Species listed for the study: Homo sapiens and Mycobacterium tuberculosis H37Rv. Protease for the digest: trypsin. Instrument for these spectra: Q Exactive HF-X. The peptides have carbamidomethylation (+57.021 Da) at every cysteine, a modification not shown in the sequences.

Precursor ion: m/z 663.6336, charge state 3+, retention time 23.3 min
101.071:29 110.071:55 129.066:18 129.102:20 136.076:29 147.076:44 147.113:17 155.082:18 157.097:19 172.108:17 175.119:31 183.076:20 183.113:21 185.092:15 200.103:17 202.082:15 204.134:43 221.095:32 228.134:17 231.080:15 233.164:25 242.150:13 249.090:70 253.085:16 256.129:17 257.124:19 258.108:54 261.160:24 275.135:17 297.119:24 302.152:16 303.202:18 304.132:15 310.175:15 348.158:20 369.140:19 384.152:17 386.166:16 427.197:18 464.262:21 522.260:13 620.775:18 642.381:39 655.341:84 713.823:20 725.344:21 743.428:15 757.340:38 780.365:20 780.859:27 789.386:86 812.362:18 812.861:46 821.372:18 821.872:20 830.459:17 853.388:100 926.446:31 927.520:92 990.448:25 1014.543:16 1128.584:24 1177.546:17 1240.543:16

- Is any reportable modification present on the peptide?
  Yes. Modification list: oxidation on M1 and oxidation on M14.

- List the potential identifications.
  M[+15.9949]TVQSSVSYHPYEM[+15.9949]AAR
Match probability: 99%

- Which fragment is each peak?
  101.071: imm. Q
110.071: imm. H
136.076: imm. Y
175.119: y1
185.092: b2-64
221.095: a2
231.080: b2-18
249.090: b2
348.158: b3
427.197: y7(2+)
620.775: y10(2+)
713.823: y12(2+)
725.344: y13-64(2+)
757.340: y13(2+)
789.386: y7-64
812.362: y14-18(2+)
812.861: y14-17(2+)
821.372: y14(2+)
821.872: y14(2+) M+1
853.388: y7
926.446: y8-64
990.448: y8
1240.543: y10
Probable second peptide in the scan: QANSPSTPELVGK/2 at m/z 664.35, with y1 147.113, b2 200.103, y2 204.134, y3 303.202, y6 642.381, y7 743.428, y8 830.459, y9 927.520, y10 1014.543, y11 1128.584